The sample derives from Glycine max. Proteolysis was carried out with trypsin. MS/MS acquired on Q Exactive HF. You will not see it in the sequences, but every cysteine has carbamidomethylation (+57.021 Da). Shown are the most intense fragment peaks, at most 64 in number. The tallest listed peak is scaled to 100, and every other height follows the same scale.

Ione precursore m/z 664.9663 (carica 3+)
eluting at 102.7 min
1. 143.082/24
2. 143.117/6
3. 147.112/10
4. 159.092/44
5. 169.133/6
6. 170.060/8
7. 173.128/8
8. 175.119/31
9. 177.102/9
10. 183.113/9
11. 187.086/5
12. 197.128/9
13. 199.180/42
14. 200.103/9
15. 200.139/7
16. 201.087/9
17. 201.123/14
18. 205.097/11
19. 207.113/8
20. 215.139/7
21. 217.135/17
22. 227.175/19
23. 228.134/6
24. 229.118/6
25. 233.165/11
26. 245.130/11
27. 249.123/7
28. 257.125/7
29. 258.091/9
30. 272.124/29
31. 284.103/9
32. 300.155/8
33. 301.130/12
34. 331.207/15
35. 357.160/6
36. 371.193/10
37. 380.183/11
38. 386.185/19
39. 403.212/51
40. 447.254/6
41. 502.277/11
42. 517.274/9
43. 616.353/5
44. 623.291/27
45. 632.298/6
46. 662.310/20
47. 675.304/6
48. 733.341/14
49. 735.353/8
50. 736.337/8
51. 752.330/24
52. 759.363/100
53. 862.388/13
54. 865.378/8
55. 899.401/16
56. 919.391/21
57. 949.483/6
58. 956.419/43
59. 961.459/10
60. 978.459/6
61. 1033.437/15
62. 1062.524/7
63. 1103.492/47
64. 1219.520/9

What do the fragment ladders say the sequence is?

For the precursor at m/z 664.9663 in charge state 3+, the neutral mass is 1991.877 Da.

From a start of water plus a proton (19.018), the y ions read from the C-terminal end:
y1 175.119: +156.101 = R
y3 403.212: +228.093 = possibly D + L/I, or E + V, or M + P, or N + N
y4 502.277: +99.065 = V
y5 662.310: +160.033 = C(+57.02)
y6 759.363: +97.053 = P
y7 919.391: +160.028 = C(+57.02)
y8 1033.437: +114.046 = N
y9 1219.520: +186.083 = W
Beyond the last y ion, up to the whole peptide (MH+): 773.36 = a gap, left open

Here is the b series, read from the N-terminus and starting from a proton (1.007):
b2 143.082: +142.075 = a mass that would fit A + A
b3 272.124: +129.042 = E
b4 371.193: +99.069 = V

The complement of y 1219.520 lies 403.18 from b 371.193: a gap, left open

These steps get as far as <142.075>EV<403.18>WNCPCV<228.093>R, leaving the gaps open.

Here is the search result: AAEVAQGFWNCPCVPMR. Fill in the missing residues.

142.075 Da is AA, whose residues add up to 142.074.
403.18 Da is AQGF, whose residues add up to 403.186.
228.093 Da is PM, whose residues add up to 228.093.
Total: 1991.880 Da calculated, 1991.877 Da from the precursor.

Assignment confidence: firm
Peak labels:
* 175.119 = y1
* 403.212 = y3
* 502.277 = y4
* 662.310 = y5
* 759.363 = y6
* 380.183 = y6++
* 919.391 = y7
* 1033.437 = y8
* 1219.520 = y9
* 143.082 = b2
* 272.124 = b3
* 371.193 = b4
* 386.185 = y3-NH3
* 169.133 = VP-CO internal
* 177.102 = GF-CO internal
* 197.128 = VP internal
* 200.103 = AQ internal
* 201.087 = AE internal
* 201.123 = EV-CO internal
* 205.097 = GF internal
* 229.118 = EV internal
* 257.125 = AQG internal
* 258.091 = CP internal
* 300.155 = AEV internal
* 301.130 = WN internal
* 357.160 = PCV internal
* 159.092 = imm(W)
Likely co-fragmented peptide: LLFGFEGNNYR, 2+, precursor 665.33. Ions: b2 227.175, y5 623.291, y6 752.330, y7 899.401, y8 956.419, y9 1103.492